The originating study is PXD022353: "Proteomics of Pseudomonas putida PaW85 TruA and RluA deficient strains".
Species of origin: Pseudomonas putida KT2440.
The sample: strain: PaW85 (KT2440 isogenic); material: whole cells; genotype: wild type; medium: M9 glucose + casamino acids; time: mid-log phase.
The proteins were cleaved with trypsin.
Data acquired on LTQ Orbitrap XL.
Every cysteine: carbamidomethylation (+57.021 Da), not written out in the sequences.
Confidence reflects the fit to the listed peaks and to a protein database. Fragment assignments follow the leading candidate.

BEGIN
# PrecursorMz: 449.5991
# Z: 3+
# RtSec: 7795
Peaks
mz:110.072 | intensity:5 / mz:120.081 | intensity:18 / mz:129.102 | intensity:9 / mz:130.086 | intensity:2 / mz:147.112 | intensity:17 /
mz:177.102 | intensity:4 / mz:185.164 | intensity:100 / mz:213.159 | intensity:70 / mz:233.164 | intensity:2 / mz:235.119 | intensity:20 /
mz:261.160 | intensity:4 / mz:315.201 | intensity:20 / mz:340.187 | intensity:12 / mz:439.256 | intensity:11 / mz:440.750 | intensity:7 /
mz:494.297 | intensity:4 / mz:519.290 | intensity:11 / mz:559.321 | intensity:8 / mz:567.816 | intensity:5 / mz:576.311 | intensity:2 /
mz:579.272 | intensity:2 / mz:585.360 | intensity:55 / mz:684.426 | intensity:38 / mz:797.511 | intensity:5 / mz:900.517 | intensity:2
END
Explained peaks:
y1: 147.11
y3: 315.20
y5: 559.32
y8: 900.52
y9²⁺: 519.29
y10²⁺: 567.82
b2: 213.16
b5: 576.31
y1-H2O: 129.10
y1-NH3: 130.09
a2: 185.16
int(PH): 235.12
int(EVLP): 439.26
imm H: 110.07
imm F: 120.08
Likeliest peptide: LVPHEVLPFPAK, very strong, 99%
Modifications: none | Theoretical neutral mass: 1345.7758 Da | Precursor mass error: -0.2 ppm | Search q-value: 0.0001 | From protein: Ribosomal RNA small subunit methyltransferase A (rsmA, Q88QT6) | Protein's organism: Pseudomonas putida | Order taken from the database: L1-V2, V6-L7, P8-F9, P10-A11